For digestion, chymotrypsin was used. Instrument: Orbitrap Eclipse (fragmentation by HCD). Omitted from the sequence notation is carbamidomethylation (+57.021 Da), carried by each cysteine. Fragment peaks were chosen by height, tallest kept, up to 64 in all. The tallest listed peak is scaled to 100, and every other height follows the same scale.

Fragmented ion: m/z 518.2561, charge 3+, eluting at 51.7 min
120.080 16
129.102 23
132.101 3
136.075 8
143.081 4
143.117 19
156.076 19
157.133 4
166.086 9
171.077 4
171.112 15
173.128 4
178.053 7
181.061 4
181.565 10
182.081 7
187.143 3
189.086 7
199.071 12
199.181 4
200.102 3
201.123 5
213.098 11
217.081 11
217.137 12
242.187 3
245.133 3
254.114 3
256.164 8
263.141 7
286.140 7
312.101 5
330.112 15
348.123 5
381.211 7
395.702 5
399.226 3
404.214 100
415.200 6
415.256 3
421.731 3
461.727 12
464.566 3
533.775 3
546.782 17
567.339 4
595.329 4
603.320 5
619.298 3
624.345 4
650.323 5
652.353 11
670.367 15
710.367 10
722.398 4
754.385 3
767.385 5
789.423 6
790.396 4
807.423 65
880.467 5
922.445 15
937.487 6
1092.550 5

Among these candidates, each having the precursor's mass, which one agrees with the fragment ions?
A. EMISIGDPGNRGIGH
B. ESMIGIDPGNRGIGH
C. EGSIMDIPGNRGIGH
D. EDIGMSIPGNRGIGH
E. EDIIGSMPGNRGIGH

Option: B; peptide: ESMIGIDPGNRGIGH.

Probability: 0.99
Peak assignments: internal-IG-CO (143.117) | y(1) (156.076) | internal-IG (171.112) | a(2) (189.086) | b(2)-H2O (199.071) | y(2) (213.098) | b(2) (217.081) | internal-MI-CO (217.137) | internal-MI (245.133) | internal-GID (286.140) | b(3)-H2O (330.112) | b(3) (348.123) | y(8)-NH3^2+ (395.702) | internal-IGID (399.226) | y(8)^2+ (404.214) | y(9)^2+ (461.727) | y(11)^2+ (546.782) | internal-PGNRGI (595.329) | y(12)^2+ (603.320) | y(7) (710.367) | y(8)-NH3 (790.396) | y(8) (807.423) | y(9) (922.445) | y(11) (1092.550)